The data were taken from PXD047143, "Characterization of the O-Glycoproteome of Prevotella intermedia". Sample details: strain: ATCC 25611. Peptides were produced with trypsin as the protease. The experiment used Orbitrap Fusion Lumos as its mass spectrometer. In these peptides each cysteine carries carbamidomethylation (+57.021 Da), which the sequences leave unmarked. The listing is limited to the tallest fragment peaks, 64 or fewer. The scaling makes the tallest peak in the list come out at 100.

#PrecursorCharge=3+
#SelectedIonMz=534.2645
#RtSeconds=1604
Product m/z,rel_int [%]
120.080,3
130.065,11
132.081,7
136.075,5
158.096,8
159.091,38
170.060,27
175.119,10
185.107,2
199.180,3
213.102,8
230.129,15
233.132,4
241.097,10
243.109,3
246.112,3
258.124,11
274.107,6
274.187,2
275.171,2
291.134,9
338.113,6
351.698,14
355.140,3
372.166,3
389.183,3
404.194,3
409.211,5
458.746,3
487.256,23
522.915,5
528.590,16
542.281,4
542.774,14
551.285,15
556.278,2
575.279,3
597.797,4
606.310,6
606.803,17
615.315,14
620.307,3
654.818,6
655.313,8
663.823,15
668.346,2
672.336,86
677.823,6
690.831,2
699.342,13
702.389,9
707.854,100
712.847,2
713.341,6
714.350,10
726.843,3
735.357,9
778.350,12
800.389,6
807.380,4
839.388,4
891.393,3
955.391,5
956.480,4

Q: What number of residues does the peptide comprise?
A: Residues: 13.

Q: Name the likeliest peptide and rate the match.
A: WANQQGVDEEIRR
Certainty: confident, 99%
Also possible: none close

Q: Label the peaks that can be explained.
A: 159.091 immonium W, 175.119 y1, 230.129 a2, 243.109 int(NQ), 258.124 b2, 351.698 y5²⁺, 355.140 b3-NH3, 372.166 b3, 409.211 y6²⁺, 458.746 y7²⁺, 487.256 y8²⁺, 528.590 precursor-NH3³⁺, 542.281 y9-H2O²⁺, 542.774 y9-NH3²⁺, 551.285 y9²⁺, 606.310 y10-H2O²⁺, 606.803 y10-NH3²⁺, 615.315 y10²⁺, 663.823 y11-NH3²⁺, 672.336 y11²⁺, 699.342 y12-NH3²⁺, 702.389 y5, 707.854 y12²⁺, 800.389 y6-NH3, 956.480 y8-NH3

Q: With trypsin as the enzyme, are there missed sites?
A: Yes; the enzyme missed 1, after R12.